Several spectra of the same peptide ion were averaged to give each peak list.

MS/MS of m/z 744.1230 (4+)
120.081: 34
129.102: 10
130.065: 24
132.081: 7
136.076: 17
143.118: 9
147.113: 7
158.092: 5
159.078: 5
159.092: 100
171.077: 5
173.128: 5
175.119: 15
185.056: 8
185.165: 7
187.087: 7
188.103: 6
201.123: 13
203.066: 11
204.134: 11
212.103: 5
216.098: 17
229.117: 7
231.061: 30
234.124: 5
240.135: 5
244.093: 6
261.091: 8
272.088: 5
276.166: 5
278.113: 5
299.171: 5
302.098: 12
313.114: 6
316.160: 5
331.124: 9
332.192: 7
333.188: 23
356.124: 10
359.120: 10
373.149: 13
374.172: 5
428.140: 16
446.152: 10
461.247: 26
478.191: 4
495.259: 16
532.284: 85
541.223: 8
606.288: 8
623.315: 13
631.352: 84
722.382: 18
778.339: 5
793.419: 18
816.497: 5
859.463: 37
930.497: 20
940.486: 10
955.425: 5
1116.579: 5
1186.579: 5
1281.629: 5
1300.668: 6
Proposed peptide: DDAGSLGGYLNLVHTSSGLWADIVAQGTR
ID confidence: very likely, 90%
Next best: none found
Molecular formula: C129H201N37O44
Matched intensity: 67%
Protein's organism: Escherichia coli
Order not shown by the fragments: L6-L19, D22-I23
Fragment ions:
136.076	Imm-Y
158.092	y1-NH3
159.078	int. GT
159.092	Imm-W
173.128	int. SL-CO
175.119	y1
201.123	int. SL
203.066	a2
216.098	int. AGS
229.117	int. DI
231.061	b2
244.093	int. DAG
276.166	y2
278.113	int. GGY
299.171	int. VAQ
302.098	b3
316.160	y3-NH3
331.124	a4
333.188	y3
359.120	b4
373.149	int. WAD
428.140	b5-H2O
446.152	b5
461.247	y4
532.284	y5
541.223	b6-H2O
631.352	y6
859.463	y8
930.497	y9
1116.579	y10

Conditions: Sample source (organism): Escherichia coli. Fragmentation was done with HCD.